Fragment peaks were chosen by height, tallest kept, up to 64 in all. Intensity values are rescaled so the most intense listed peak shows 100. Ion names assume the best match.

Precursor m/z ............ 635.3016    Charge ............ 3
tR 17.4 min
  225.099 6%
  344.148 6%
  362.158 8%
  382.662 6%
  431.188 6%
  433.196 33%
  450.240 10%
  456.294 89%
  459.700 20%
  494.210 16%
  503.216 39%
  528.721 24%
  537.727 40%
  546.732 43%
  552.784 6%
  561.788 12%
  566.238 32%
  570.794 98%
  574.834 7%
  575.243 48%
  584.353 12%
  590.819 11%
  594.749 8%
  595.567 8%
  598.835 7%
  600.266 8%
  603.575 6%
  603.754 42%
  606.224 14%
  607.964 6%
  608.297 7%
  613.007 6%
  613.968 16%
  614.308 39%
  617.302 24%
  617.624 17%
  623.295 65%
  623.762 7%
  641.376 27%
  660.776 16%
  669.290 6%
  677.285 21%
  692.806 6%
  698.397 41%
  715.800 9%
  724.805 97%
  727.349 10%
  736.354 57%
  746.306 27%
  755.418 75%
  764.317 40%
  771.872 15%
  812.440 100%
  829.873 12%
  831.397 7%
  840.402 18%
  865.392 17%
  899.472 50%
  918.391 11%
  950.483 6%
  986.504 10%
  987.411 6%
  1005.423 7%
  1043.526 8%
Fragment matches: 456.294 [y4], 584.353 [y5 +Q], 641.376 [y6 +G], 698.397 [y7 +G], 755.418 [y8 +G], 812.440 [y9 +G], 899.472 [y10 +S], 450.240 [y10 2+], 986.504 [y11 +S], 1043.526 [y12 +G], 570.794 [y13 2+ +P], 614.308 [y14 2+ +S], 736.354 [y16 2+ +PM[Oxidation]], 771.872 [y17 2+ +A], 840.402 [y18 2+ +H], 225.099 [b2 +SH], 362.158 [b3 +H], 433.196 [b4 +A], 677.285 [b6 +PM[Oxidation]], 764.317 [b7 +S], 382.662 [b7 2+], 431.188 [b8 2+ +P], 918.391 [b9 +G], 459.700 [b9 2+], 1005.423 [b10 +S], 503.216 [b10 2+], 546.732 [b11 2+ +S], 575.243 [b12 2+ +G], 603.754 [b13 2+ +G], 660.776 [b15 2+ +GG], 724.805 [b16 2+ +Q], 829.873 [b18 2+ +PL], 865.392 [b19 2+ +A], 561.788 [y13-H2O 2+], 727.349 [y16-H2O 2+], 831.397 [y18-H2O 2+], 344.148 [b3-H2O], 746.306 [b7-H2O], 987.411 [b10-H2O], 494.210 [b10-H2O 2+], 537.727 [b11-H2O 2+], 566.238 [b12-H2O 2+], 594.749 [b13-H2O 2+], 715.800 [b16-H2O 2+], 613.968 [parent-CH4SO 3+]
Putative peptide: SHHAPM[Oxidation]SPGSSGGGGQPLAR
Conf.: 0.99
Modified residues: oxidation on M6
Molecular formula: C77H122N28O27S
Calculated monoisotopic mass: 1902.8755 Da
Cleavages seen: 16 of 19
Observed mass: 1902.883 Da
Residues whose order the peaks leave open: S1-H2, P5-M6, P17-L18

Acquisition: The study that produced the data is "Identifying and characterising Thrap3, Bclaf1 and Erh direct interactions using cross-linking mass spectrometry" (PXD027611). organism=Mus musculus. The proteins were cleaved with trypsin. Fragmentation was carried out by CID, with Orbitrap Fusion Lumos as the instrument.